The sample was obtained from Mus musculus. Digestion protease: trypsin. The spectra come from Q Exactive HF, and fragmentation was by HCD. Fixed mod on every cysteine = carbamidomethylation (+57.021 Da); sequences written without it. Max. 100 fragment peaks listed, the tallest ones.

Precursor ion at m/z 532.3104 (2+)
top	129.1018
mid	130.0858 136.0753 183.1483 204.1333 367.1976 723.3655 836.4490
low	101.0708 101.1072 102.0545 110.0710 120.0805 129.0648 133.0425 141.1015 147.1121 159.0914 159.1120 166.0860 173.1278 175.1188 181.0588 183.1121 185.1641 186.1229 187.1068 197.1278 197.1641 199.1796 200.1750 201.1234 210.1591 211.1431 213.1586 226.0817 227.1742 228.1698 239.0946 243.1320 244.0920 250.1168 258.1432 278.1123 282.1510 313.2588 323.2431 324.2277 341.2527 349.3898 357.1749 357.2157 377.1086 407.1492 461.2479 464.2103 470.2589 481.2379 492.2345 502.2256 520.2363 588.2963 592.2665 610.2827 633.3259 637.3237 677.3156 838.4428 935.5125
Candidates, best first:
#1 KVLLENYGK: very strong, 99%
PTMs: none
Elemental formula: C49H82N12O14
Calculated monoisotopic mass: 1062.6073 Da
Precursor error: -1.0 ppm
Matched intensity: 76%
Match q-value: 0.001
Protein match: NACHT, LRR and PYD domains-containing protein 3 (Nlrp3, Q8R4B8)
Protein positions: 557-565
Protein's organism: Mus musculus
Cleavage: one end was not made by the enzyme
Annotation: 101.1072 is a1, 102.0545 is Imm-E, 129.1018 is y1-18, 130.0858 is y1-17, 136.0753 is Imm-Y, 147.1121 is y1, 185.1641 is internal VL-28, 186.1229 is y2-18, 187.1068 is y2-17, 199.1796 is internal LL-28, 200.1750 is a2, 204.1333 is y2, 210.1591 is b2-18, 211.1431 is b2-17, 213.1586 is internal VL, 226.0817 is internal EN-18, 227.1742 is internal LL, 228.1698 is b2, 243.1320 is internal LE, 244.0920 is internal EN, 250.1168 is internal NY-28, 278.1123 is internal NY, 313.2588 is a3, 323.2431 is b3-18, 324.2277 is b3-17, 341.2527 is b3, 357.1749 is internal LEN, 367.1976 is y3, 464.2103 is y4-17, 470.2589 is internal LLEN, 481.2379 is y4, 520.2363 is internal LENY, 592.2665 is y5-18, 610.2827 is y5, 723.3655 is y6, 836.4490 is y7, 935.5125 is y8